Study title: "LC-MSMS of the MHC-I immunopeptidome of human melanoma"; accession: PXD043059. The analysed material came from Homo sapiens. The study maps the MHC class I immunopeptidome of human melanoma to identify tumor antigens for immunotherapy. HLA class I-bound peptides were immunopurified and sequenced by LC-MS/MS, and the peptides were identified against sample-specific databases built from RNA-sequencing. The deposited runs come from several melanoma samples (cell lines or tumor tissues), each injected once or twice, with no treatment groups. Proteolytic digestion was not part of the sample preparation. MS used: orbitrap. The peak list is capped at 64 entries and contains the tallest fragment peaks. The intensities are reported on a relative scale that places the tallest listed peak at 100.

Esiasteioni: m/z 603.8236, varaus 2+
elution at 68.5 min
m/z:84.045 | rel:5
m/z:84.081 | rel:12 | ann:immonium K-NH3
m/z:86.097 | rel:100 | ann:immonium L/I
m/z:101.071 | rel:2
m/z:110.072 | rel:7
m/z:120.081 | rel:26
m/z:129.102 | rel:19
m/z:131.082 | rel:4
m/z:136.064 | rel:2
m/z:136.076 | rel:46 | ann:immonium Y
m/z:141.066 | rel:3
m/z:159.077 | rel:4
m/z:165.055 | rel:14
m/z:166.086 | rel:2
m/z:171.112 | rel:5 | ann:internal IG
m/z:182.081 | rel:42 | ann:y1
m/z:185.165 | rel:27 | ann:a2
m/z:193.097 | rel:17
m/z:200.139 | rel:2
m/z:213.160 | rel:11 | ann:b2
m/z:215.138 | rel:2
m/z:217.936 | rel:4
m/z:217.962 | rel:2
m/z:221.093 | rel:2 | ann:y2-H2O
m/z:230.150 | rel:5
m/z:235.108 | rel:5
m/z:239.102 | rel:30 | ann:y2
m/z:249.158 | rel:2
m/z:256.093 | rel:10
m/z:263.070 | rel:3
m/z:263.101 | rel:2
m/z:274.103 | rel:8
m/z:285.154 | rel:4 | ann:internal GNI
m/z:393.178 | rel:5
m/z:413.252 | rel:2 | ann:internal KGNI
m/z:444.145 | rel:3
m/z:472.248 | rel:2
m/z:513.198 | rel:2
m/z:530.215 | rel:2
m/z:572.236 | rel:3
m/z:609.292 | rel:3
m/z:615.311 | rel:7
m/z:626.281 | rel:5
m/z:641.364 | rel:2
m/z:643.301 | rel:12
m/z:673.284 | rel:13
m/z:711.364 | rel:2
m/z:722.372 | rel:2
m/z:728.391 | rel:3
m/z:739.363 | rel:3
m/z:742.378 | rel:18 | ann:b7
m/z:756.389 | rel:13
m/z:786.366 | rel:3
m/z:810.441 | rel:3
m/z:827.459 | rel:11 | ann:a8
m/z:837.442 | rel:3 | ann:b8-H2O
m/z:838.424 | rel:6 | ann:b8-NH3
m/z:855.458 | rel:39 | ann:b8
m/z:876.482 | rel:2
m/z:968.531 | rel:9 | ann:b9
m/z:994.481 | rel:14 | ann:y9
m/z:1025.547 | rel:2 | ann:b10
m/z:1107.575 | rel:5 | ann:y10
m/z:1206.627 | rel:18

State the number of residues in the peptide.
The peptide is 11 residues long.

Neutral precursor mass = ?
1205.633 Da. Working: subtract the proton mass 1.00728 from the m/z, then multiply by 2.

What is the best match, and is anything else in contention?
#1 VLDDKGNIIGY | 99%